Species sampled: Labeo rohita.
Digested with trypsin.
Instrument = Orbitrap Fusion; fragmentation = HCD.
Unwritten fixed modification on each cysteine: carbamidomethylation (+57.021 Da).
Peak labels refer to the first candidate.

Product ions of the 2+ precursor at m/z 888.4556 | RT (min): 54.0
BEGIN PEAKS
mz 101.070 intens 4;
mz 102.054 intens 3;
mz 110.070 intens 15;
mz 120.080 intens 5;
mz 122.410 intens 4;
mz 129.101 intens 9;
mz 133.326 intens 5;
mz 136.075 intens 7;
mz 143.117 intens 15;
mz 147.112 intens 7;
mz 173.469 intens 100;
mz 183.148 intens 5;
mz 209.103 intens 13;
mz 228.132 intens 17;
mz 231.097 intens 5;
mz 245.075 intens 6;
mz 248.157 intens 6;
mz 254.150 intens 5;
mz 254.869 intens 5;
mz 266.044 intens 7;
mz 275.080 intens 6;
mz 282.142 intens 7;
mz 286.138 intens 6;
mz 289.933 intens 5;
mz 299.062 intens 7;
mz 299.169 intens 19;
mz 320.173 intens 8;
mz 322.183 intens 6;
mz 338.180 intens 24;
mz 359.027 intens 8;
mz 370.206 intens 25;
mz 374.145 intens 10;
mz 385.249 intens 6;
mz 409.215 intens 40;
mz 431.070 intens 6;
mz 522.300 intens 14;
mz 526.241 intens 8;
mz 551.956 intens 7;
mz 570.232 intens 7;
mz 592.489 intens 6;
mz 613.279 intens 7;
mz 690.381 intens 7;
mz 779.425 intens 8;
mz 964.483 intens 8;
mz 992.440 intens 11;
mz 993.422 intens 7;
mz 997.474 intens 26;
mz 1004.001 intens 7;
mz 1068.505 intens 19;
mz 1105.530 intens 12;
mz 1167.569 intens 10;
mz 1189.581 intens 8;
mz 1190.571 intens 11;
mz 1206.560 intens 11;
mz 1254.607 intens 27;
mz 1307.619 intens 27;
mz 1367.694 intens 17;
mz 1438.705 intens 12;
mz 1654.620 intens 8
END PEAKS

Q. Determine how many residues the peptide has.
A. It has 17 residues.

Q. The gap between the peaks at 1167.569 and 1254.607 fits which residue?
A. The difference is 87.038, which corresponds to serine (S), residue mass 87.032.

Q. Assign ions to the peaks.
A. y1 = 147.112; y2 = 248.157; y4 = 526.241; y5 = 613.279; y9 = 997.474; y10 = 1068.505; y11 = 1167.569; y12 = 1254.607; y13 = 1367.694; y14 = 1438.705; b3 = 338.180; b4 = 409.215; b5 = 522.300; b8 = 779.425; y1-H2O = 129.101; b3-H2O = 320.173; b7-H2O = 690.381; internal PST = 286.138; internal IHA = 322.183; immonium H = 110.070; immonium Y = 136.075

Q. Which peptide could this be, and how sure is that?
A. SIHALSVAPSTVSDYTK, highly likely